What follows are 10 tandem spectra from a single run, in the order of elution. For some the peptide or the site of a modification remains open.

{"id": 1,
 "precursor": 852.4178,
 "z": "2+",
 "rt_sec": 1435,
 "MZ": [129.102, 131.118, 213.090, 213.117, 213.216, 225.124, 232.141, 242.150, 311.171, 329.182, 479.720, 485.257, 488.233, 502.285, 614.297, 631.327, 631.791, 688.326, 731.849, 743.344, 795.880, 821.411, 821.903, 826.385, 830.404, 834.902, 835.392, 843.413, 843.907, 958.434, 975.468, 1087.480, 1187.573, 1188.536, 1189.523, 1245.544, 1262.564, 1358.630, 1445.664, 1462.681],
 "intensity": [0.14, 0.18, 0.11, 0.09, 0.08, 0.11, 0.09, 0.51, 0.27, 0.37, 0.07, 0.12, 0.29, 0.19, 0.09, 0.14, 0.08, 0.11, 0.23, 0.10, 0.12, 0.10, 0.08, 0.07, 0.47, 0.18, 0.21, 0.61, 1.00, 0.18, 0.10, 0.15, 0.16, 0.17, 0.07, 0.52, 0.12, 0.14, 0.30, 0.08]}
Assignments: none
Top hit: no peptide assigned

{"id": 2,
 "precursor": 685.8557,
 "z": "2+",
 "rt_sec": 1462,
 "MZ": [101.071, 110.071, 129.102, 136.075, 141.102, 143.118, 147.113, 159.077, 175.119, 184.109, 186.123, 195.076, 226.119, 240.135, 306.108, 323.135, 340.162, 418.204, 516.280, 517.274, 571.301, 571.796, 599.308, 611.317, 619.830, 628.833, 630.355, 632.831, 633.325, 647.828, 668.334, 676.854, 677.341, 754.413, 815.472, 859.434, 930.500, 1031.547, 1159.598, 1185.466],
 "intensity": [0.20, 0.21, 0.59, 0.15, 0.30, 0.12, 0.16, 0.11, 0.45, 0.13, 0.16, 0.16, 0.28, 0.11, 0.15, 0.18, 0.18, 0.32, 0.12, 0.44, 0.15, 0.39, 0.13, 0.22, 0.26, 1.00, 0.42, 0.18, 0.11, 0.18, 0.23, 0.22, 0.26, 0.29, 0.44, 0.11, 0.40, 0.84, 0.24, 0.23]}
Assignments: y1 +R 175.119 | y3 +NE 418.204 | y4 +V 517.274 | y5 +L 630.355 | y6 +K[Carbamidomethyl] 815.472 | y7 +D 930.500 | y8 +T 1031.547 | y8++ 516.280 | y9 +Q 1159.598 | y10++ +P 628.833 | b3 +NPQ 340.162 | y9-H2O++ 571.301 | y9-NH3++ 571.796 | y10-H2O++ 619.830 | b2-NH3 195.076 | b3-NH3 323.135 | a2 184.109 | precursor-H2O++ 676.854 | precursor-NH3++ 677.341 | int(PQ) 226.119 | immonium Q 101.071
Top hit: NPQTDK[Carbamidomethyl]LVNER
Certainty: more likely than not
Runners-up: none

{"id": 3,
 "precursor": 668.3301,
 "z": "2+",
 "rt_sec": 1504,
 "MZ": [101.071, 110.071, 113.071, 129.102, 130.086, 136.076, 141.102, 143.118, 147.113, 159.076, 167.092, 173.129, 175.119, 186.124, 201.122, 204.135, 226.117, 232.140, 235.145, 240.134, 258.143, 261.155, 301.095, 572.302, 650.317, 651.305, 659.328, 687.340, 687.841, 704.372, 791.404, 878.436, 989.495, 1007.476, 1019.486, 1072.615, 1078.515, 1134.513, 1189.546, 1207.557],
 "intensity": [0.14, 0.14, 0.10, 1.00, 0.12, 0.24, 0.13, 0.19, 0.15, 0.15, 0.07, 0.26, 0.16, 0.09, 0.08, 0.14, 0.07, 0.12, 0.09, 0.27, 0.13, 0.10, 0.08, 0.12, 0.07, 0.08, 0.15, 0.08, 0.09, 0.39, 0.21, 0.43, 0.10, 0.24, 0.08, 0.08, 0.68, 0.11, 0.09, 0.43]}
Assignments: y1 +R 175.119 | y5 704.372 | y6 +S 791.404 | y7 +S 878.436 | y8 +E 1007.476 | y9 +A 1078.515 | y10 +E 1207.557 | b2 +KE 258.143 | y5-NH3 687.340 | y10-H2O 1189.546 | b2-H2O 240.134 | precursor-H2O++ 659.328
Top hit: KEAESSPFVE[Carbamidomethyl]R
Certainty: more likely than not
Runners-up: none

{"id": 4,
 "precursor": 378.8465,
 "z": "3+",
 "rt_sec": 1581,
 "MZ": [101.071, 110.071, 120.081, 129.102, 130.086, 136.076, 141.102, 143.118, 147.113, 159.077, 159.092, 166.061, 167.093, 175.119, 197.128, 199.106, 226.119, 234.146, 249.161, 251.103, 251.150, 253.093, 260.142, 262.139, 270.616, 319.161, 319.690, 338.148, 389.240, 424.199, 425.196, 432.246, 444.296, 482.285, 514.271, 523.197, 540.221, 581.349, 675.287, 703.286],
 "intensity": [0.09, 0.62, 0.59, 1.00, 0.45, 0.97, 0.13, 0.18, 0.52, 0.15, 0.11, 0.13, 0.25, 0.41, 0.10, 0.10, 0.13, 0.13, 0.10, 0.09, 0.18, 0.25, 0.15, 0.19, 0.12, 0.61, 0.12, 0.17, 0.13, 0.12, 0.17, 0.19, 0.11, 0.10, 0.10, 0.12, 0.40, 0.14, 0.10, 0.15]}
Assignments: y1 +K 147.113 | y2 +D 262.139 | y3 +G 319.161 | y4 +I 432.246 | y7++ +HDY 424.199 | b3 +[Carbamyl]-MLH 425.196 | b4 +D 540.221 | b4++ 270.616 | b5 +Y 703.286 | y1-H2O 129.102 | y1-NH3 130.086 | a2 260.142 | a5 675.287 | int(LH) 251.150 | int(HD) 253.093 | immonium H 110.071 | immonium Y 136.076
Top hit: [Carbamyl]-MLHDYIGDK
Certainty: highly likely
Runners-up: none
Molecular formula: C49H75N13O16S; Precursor mass error: +0.1 ppm; Explained intensity: 63%; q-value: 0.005; From protein: Aminopeptidase (NPEPPS, A0A5F5PJE0); Location: 489-497

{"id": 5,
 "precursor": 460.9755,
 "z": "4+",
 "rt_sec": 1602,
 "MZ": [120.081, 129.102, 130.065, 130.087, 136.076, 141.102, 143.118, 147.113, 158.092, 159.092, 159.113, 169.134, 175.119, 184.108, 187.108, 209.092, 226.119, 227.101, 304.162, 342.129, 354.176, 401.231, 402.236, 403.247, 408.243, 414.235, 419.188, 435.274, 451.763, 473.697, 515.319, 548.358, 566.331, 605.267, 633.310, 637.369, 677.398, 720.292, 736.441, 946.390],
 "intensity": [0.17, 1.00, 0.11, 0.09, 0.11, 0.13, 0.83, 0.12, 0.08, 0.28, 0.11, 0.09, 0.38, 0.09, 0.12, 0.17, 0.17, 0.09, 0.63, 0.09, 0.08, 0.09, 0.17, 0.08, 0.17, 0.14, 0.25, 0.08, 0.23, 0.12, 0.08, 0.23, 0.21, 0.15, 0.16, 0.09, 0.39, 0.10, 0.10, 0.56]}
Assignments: y1 +R 175.119 | y2 +E 304.162 | y3 +D 419.188 | y4 +W 605.267 | y5 +D 720.292 | y7 +PE 946.390 | y7++ 473.697 | b3 +[Carbamidomethyl]-IKD 414.235 | y1-NH3 158.092 | b2-H2O++ 141.102 | a1 143.118 | int(PE-H2O) 209.092 | int(PE) 227.101 | int(PED) 342.129 | int(PNAA) 354.176 | immonium W 159.092
Top hit: [Carbamidomethyl]-IKDPNAAKPEDWDER
Certainty: more likely than not
Runners-up: IKD[Carbamidomethyl]PNAAKPEDWDER (less likely)
Too few site-determining ions to place the modification firmly.

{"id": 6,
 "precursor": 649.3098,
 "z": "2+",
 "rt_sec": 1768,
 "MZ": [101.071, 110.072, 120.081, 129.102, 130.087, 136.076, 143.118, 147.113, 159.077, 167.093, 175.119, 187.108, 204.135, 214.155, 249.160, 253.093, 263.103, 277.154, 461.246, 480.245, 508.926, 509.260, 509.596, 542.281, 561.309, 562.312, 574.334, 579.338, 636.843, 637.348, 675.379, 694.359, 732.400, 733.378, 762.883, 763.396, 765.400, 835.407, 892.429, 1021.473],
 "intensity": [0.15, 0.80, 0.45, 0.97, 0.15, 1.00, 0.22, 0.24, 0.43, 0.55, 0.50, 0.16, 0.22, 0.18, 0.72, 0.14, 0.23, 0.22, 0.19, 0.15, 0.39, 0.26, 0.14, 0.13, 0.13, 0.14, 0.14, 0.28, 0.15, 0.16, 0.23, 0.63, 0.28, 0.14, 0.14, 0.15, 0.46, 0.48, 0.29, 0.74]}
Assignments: none
Top hit: none found

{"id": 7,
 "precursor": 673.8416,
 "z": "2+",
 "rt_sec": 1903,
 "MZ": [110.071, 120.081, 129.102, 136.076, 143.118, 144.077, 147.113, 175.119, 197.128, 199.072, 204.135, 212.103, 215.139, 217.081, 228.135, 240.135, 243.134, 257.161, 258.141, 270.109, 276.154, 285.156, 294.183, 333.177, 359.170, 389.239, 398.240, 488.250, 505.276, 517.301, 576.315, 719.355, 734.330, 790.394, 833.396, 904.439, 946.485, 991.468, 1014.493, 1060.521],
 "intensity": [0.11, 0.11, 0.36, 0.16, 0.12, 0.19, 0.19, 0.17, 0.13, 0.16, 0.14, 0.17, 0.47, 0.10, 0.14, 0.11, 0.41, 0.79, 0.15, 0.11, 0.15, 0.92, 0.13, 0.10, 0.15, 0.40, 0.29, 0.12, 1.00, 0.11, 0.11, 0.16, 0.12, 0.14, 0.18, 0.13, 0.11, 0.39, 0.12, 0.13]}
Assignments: y1 +K 147.113 | y2 +E 276.154 | y3 +L 389.239 | y6 +SD[Carbamidomethyl]A 719.355 | y7 +A 790.394 | y8 +N 904.439 | y9 +S 991.468 | b2 +EL 243.134 | y1-H2O 129.102 | y2-H2O 258.141 | a2 215.139
Top hit: ELISNASD[Carbamidomethyl]ALEK
Certainty: about even
Runners-up: ELISNASDALE[Carbamidomethyl]K (less likely)
Too few site-determining ions to place the modification firmly.

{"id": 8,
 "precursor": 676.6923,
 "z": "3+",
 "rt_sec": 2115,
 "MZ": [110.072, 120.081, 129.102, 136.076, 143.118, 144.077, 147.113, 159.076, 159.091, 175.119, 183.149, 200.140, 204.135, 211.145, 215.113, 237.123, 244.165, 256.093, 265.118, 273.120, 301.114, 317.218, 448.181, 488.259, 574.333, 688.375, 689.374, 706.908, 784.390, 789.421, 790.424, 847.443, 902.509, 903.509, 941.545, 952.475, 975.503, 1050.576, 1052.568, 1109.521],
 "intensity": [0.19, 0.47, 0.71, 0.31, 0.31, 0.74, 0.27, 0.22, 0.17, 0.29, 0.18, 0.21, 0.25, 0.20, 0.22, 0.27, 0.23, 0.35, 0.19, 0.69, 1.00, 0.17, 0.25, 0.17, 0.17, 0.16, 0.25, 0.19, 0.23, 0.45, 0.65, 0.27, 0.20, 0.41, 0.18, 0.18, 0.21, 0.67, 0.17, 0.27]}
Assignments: none
Top hit: none found

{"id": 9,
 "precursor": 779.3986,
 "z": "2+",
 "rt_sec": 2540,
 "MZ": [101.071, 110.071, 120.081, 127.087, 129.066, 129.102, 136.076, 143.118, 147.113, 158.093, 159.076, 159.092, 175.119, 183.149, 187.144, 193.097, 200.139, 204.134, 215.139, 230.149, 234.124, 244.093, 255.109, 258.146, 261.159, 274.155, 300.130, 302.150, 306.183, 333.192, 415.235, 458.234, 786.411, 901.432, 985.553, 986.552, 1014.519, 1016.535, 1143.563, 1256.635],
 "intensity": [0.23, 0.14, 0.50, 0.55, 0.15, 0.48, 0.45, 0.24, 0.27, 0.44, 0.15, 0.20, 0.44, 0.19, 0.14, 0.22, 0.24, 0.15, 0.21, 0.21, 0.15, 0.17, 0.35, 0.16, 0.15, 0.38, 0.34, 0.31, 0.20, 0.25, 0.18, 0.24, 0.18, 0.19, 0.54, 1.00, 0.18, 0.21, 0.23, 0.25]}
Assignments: y1 +R 175.119 | y4 +PAD 458.234 | y7 +TNL 786.411 | y8 +D 901.432 | y9 +L 1014.519 | y10 +E 1143.563 | y11 +L 1256.635 | b2 +[Carbamidomethyl]-PF 302.150 | b3 +L 415.235 | y1-NH3 158.093 | a1 127.087 | a2 274.155 | immonium F 120.081
Top hit: [Carbamidomethyl]-PFLELDTNLPADR
Certainty: about even
Runners-up: none

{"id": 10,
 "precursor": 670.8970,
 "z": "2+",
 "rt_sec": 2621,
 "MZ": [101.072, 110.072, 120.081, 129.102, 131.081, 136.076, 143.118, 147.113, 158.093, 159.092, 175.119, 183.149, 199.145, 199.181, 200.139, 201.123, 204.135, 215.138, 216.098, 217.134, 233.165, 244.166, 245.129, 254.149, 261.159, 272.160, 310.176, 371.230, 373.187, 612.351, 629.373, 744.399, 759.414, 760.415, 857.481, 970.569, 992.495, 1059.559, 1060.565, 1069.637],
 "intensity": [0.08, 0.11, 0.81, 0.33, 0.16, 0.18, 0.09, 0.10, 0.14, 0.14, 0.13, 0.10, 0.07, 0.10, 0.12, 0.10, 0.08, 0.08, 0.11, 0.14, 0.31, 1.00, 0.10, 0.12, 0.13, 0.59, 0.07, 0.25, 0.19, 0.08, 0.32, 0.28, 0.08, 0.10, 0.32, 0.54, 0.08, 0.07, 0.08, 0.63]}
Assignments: y1 +R 175.119 | y5 629.373 | y6 +D 744.399 | y7 +L 857.481 | y8 +L 970.569 | y9 +V 1069.637 | b2 +[Carbamidomethyl]-TL 272.160 | b3 +V 371.230 | y1-NH3 158.093 | y5-NH3 612.351 | b2-H2O 254.149 | a1 131.081 | a2 244.166
Top hit: [Carbamidomethyl]-TLVLLDNLNLR
Certainty: about even
Runners-up: none

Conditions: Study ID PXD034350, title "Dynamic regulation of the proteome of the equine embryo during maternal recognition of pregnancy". The specimen is from Equus caballus. The protein sample was treated with trypsin for digestion. Fragmentation was carried out by HCD, with Q Exactive HF as the instrument.